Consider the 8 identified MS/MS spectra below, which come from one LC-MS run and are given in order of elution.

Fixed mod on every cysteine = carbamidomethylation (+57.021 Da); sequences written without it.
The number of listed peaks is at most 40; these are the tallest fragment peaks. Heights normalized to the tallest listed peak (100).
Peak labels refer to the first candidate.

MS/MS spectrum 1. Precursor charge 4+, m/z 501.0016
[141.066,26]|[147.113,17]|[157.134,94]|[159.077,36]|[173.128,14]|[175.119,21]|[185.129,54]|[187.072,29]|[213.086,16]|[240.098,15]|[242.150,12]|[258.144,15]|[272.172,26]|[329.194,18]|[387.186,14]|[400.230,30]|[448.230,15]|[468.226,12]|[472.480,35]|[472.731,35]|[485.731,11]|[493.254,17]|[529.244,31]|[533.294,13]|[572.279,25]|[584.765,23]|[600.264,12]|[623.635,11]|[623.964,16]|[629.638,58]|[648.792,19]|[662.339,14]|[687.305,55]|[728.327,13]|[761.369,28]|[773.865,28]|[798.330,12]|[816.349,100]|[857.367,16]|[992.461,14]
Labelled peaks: 147.11 [y(1)], 533.29 [y(4)], 662.34 [y(5)], 992.46 [y(8)], 773.87 [y(13)^2+], 629.64 [y(16)^3+], 472.48 [y(16)^4+], 258.14 [y(2)-18], 387.19 [y(6)-18^2+], 472.73 [y(16)^4+ isotope]
First choice: LPDKPKDDVSNEEEKEK as its M+1 isotope - strong, 90%

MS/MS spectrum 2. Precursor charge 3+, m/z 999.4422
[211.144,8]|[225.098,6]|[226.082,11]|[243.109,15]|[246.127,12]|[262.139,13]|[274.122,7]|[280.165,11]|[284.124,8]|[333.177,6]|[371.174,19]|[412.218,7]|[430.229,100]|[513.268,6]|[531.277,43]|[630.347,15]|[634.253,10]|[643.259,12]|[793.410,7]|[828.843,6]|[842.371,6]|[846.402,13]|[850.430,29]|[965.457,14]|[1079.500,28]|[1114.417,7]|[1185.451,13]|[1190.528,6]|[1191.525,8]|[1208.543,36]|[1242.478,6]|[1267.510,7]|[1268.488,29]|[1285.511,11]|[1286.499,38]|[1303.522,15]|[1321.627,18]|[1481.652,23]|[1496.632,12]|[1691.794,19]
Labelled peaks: 262.14 [y(2)], 333.18 [y(3)], 430.23 [y(4)], 531.28 [y(5)], 630.35 [y(6)], 793.41 [y(7)], 850.43 [y(8)], 965.46 [y(9)], 1079.50 [y(10)], 1208.54 [y(11)], 1321.63 [y(12)], 1481.65 [y(13)], 1691.79 [y(15)], 846.40 [y(15)^2+], 243.11 [b(2)], 1303.52 [b(12)], 412.22 [y(4)-18], 513.27 [y(5)-18], 1190.53 [y(11)-18], 1191.53 [y(11)-17], 225.10 [b(2)-18], 226.08 [b(2)-17], 1114.42 [b(10)-17], 1185.45 [b(11)-17], 1285.51 [b(12)-18], 1286.50 [b(12)-17], 643.26 [b(12)-18^2+], 1496.63 [b(14)-17], 828.84 [b(15)-17^2+], 211.14 [internal-PI], 246.13 [internal-IC-28], 274.12 [internal-IC], 284.12 [internal-PAD], 371.17 [internal-PIC]
First choice: QNTTDDMSHTATPICIENDGYVTPADK as its M+2 isotope - very strong, 99%

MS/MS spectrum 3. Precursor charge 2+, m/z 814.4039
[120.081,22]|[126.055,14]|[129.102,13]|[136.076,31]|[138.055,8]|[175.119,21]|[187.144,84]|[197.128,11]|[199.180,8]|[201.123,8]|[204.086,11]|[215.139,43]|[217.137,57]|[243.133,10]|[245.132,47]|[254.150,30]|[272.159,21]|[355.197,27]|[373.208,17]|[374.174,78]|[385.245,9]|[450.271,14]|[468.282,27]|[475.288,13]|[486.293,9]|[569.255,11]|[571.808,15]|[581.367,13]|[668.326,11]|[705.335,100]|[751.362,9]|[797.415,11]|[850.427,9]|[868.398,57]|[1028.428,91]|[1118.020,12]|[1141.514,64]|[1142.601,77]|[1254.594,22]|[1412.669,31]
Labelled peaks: 175.12 [y(1)], 705.34 [y(6)], 868.40 [y(7)], 1028.43 [y(8)], 1141.51 [y(9)], 1254.59 [y(10)], 1412.67 [y(12)], 215.14 [b(2)], 272.16 [b(3)], 373.21 [b(4)], 486.29 [b(5)], 197.13 [b(2)-18], 254.15 [b(3)-18], 355.20 [b(4)-18], 468.28 [b(5)-18], 581.37 [b(6)-18], 187.14 [a(2)], 385.25 [internal-IGTL], 136.08 [immonium Y]
First choice: TIGTLLCYPSSCVR as its M+1 isotope - very strong, 99%

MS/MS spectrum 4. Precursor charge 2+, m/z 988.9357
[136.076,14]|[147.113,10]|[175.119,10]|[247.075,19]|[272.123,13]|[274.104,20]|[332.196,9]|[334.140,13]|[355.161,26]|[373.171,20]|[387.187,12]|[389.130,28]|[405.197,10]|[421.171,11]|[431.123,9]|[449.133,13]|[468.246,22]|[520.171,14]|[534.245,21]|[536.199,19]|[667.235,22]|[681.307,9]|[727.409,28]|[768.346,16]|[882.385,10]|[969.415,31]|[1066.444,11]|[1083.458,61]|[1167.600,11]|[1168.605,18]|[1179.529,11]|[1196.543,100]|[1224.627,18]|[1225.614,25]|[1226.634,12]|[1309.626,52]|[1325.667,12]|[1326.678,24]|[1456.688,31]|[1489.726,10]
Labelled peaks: 147.11 [y(1)], 405.20 [y(3)], 534.25 [y(4)], 681.31 [y(5)], 768.35 [y(6)], 882.39 [y(7)], 969.42 [y(8)], 1083.46 [y(9)], 1196.54 [y(10)], 1309.63 [y(11)], 1456.69 [y(12)], 247.08 [b(2)], 449.13 [b(4)], 520.17 [b(5)], 667.24 [b(6)], 387.19 [y(3)-18], 431.12 [b(4)-18], 274.10 [internal-SDA], 332.20 [internal-AFI], 334.14 [internal-DAF], 389.13 [internal-DSDA], 421.17 [internal-SDAF]
First choice: MDSDAFILNSNSFEEEK as its M+1 isotope - very strong, 99%

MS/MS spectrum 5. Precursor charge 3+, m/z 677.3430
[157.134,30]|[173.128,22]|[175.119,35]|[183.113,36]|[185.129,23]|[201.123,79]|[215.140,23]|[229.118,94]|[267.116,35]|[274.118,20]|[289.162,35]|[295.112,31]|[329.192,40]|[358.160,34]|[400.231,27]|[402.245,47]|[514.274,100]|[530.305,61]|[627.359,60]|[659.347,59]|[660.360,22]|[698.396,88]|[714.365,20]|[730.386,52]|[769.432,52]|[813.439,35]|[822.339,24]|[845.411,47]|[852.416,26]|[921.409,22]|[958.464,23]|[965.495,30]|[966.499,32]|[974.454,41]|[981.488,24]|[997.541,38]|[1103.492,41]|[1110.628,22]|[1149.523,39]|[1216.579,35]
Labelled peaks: 175.12 [y(1)], 289.16 [y(2)], 402.25 [y(3)], 530.31 [y(4)], 659.35 [y(5)], 730.39 [y(6)], 845.41 [y(7)], 974.45 [y(8)], 1103.49 [y(9)], 1216.58 [y(10)], 958.46 [y(16)^2+], 229.12 [b(2)], 358.16 [b(3)], 714.37 [b(6)], 813.44 [b(7)], 201.12 [a(2)]
First choice: LDELDKVIEEDAEQLNR as its M+1 isotope - very strong, 99%

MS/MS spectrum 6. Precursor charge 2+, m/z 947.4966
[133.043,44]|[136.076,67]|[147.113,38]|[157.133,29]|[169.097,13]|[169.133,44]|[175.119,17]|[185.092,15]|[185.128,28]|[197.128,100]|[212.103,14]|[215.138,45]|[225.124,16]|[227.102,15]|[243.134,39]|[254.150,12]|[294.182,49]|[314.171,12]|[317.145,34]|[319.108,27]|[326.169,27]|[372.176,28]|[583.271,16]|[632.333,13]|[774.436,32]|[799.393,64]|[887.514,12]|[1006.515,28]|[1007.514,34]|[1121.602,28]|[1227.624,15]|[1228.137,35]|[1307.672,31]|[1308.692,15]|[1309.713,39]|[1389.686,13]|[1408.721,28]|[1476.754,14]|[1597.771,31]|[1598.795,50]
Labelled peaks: 147.11 [y(1)], 774.44 [y(8)], 887.51 [y(9)], 1121.60 [y(11)], 1307.67 [y(13)], 1408.72 [y(14)], 243.13 [b(2)], 372.18 [b(3)], 225.12 [b(2)-18], 215.14 [a(2)], 314.17 [internal-IAE], 136.08 [immonium Y]
First choice: EIELTGEYAIAEVSAVAK as its M+1 isotope - strong, 85%; or other - very weak, 15%

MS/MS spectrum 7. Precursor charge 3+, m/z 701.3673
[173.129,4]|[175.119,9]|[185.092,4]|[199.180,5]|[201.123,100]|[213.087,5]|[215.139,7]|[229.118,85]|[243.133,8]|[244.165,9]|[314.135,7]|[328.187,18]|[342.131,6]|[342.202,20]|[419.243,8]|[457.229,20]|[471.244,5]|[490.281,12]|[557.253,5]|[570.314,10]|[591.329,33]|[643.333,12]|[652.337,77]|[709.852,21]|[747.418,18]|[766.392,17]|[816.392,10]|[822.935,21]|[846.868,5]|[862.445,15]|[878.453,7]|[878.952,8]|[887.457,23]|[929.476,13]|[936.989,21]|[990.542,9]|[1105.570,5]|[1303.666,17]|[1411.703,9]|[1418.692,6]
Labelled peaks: 175.12 [y(1)], 419.24 [y(3)], 490.28 [y(4)], 591.33 [y(5)], 747.42 [y(7)], 862.45 [y(8)], 990.54 [y(9)], 1105.57 [y(10)], 1303.67 [y(12)], 652.34 [y(12)^2+], 1418.69 [y(13)], 709.85 [y(13)^2+], 766.39 [y(14)^2+], 822.94 [y(15)^2+], 887.46 [y(16)^2+], 936.99 [y(17)^2+], 229.12 [b(2)], 328.19 [b(3)], 457.23 [b(4)], 570.31 [b(5)], 1411.70 [b(13)], 643.33 [y(12)-18^2+], 878.45 [y(16)-18^2+], 201.12 [a(2)], 185.09 [internal-DP-28], 213.09 [internal-DP], 215.14 [internal-EL-28], 243.13 [internal-EL], 314.14 [internal-DPT], 342.20 [internal-IVE], 471.24 [internal-ELLD], 557.25 [internal-PTDKD], 878.95 [y(16)-18^2+ isotope]
First choice: DIVELLDPTDKDGVTALMR as its M+1 isotope - strong, 95%

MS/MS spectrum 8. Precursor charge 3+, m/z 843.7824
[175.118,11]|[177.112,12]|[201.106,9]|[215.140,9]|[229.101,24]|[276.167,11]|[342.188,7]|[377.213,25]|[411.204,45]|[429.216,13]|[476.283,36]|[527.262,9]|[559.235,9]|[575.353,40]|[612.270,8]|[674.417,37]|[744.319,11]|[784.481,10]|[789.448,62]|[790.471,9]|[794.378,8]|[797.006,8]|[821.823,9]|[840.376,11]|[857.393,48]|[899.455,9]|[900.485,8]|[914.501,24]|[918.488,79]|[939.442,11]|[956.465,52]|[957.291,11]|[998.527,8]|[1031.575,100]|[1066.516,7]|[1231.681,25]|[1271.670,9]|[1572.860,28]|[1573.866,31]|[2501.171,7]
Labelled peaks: 175.12 [y(1)], 276.17 [y(2)], 377.21 [y(3)], 476.28 [y(4)], 575.35 [y(5)], 674.42 [y(6)], 789.45 [y(7)], 918.49 [y(8)], 1031.58 [y(9)], 1231.68 [y(11)], 1572.86 [y(14)], 744.32 [b(7)], 857.39 [b(8)], 956.47 [b(9)], 900.49 [y(8)-18], 612.27 [b(6)-18], 840.38 [b(8)-17], 939.44 [b(9)-17], 201.11 [internal-PM-28], 229.10 [internal-PM], 429.22 [internal-PMLS], 1573.87 [y(14) isotope]
First choice: AVQSDENIVPMLSILEDVVVTTR as its M+1 isotope - very strong, 99%

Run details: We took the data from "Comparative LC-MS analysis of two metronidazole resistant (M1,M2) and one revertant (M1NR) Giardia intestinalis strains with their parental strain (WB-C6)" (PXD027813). Species: Giardia lamblia ATCC 50803. Proteolysis: trypsin. Fragmentation was carried out by HCD, with Q Exactive Plus as the instrument.